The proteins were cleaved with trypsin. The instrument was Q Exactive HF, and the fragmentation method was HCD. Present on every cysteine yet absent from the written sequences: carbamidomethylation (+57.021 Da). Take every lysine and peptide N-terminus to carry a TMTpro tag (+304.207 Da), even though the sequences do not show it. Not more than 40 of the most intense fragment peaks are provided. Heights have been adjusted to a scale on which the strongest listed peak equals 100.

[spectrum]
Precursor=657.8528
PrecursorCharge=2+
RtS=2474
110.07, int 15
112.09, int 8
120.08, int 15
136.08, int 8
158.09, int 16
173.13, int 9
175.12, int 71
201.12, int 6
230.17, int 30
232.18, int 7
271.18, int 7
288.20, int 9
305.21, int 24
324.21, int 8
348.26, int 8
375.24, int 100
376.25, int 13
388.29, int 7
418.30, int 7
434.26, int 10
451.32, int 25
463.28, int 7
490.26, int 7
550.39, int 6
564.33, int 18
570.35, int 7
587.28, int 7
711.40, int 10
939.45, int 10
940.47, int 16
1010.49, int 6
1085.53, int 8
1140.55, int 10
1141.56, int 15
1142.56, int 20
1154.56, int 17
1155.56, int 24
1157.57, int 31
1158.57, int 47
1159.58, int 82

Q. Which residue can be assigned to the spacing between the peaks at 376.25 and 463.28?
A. The gap comes to 87.03. The residue that fits is serine (S), residue mass 87.03.

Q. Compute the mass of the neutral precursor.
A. 1313.691 Da, the result of (m/z minus 1.00728) times 2.

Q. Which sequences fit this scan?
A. ASTFNDSLR (prob. 99%)

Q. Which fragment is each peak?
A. 112.09 (immonium R-17) | 120.08 (immonium F) | 158.09 (y1-17) | 173.13 (internal-SL-28) | 175.12 (y1) | 201.12 (internal-SL) | 271.18 (y2-17) | 288.20 (y2) | 305.21 (whole tag) | 348.26 (a1) | 375.24 (y3) | 376.25 (b1) | 463.28 (b2) | 490.26 (y4) | 564.33 (b3) | 587.28 (y5-17) | 711.40 (b4) | 939.45 (y8) | 940.47 (b6)